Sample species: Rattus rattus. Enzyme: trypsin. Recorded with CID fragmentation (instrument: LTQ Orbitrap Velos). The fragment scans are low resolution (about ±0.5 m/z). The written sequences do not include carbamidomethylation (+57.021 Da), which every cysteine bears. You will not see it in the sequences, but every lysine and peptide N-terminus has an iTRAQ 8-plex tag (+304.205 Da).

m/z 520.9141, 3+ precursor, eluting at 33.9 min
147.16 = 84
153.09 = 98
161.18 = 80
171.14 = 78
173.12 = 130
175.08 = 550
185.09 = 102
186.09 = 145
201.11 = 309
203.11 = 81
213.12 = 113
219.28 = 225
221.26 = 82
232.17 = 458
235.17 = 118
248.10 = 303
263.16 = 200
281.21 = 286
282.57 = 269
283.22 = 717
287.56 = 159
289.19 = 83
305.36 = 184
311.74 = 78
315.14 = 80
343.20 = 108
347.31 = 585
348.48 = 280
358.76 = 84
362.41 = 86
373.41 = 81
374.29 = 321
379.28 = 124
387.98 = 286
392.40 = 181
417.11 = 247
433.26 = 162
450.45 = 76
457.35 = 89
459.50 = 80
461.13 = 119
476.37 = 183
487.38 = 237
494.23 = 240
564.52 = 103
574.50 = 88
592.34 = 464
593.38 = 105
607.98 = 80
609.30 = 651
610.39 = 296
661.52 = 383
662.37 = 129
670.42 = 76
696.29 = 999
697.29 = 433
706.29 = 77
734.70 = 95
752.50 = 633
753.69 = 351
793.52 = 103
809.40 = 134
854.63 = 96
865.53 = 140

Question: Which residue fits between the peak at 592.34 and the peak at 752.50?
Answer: Delta = 160.16; match: cysteine (C) with carbamidomethylation (residue mass 160.03).

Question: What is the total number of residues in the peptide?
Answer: The peptide is 11 residues long.

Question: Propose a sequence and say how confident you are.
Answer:
#1 SLSCLSDM(ox)DGR 99%

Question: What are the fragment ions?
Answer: 696.29 = y6+, 609.30 = y5+, 752.50 = b4+, 347.31 = y3+, 175.08 = y1+, 592.34 = b3+, 232.17 = y2+, 697.29 = y6+ isotope, 753.69 = b4+ isotope, 610.39 = y5+ isotope, 494.23 = y4+, 487.38 = b2-H2O+, 305.36 = y5++, 392.40 = b1+, 433.26 = b5++, 865.53 = b5+, 809.40 = y7+, 593.38 = b3+ isotope, 607.98 = b8++

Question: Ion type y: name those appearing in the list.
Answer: y1, y2, y3, y4, y5, y6 and y7.